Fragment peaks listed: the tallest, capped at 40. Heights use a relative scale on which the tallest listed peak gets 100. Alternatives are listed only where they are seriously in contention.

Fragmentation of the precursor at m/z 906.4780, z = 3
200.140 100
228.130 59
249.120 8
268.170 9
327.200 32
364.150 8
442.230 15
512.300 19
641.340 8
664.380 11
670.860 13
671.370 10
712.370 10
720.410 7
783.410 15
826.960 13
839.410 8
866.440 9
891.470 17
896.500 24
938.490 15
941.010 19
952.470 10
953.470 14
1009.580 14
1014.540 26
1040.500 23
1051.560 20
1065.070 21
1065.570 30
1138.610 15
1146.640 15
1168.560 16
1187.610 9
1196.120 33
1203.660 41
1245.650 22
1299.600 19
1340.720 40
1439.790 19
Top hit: NLVDFTFVENVVHGHILAAEHLSR - almost certain
Modifications: none; Formula: C123H189N35O35; Calculated monoisotopic mass: 2716.4085 Da; Explained intensity: 79%; Protein: Sterol-4-alpha-carboxylate 3-dehydrogenase, decarboxylating (Nsdhl, Q5PPL3); Species: Rattus norvegicus; Measured neutral mass: 2716.412 Da; Order not fixed by the main ion series: N1-L2, N10-V11, H21-R24
Identified fragments:
200.140 100 a_2
228.130 59 b_2
249.120 8 ?
268.170 9 ?
327.200 32 b_3
364.150 8 int DFT
442.230 15 b_4
512.300 19 y_4
641.340 8 y_5
664.380 11 ?
670.860 13 y_12++
671.370 10 ?
712.370 10 y_6
720.410 7 y_13++
783.410 15 y_7
826.960 13 y_15++
839.410 8 ?
866.440 9 ?
891.470 17 y_16++
896.500 24 y_8
938.490 15 ?
941.010 19 y_17++
952.470 10 ?
953.470 14 ?
1009.580 14 y_9
1014.540 26 y_18++
1040.500 23 ?
1051.560 20 ?
1065.070 21 y_19++
1065.570 30 y_19++ isotope
1138.610 15 y_20++
1146.640 15 y_10
1168.560 16 ?
1187.610 9 y_21-NH3++
1196.120 33 y_21++
1203.660 41 y_11
1245.650 22 y_22++
1299.600 19 ?
1340.720 40 y_12
1439.790 19 y_13

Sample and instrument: The sample comes from Rattus norvegicus. The protease used was trypsin. Measurements were performed with Q Exactive HF-X as the instrument.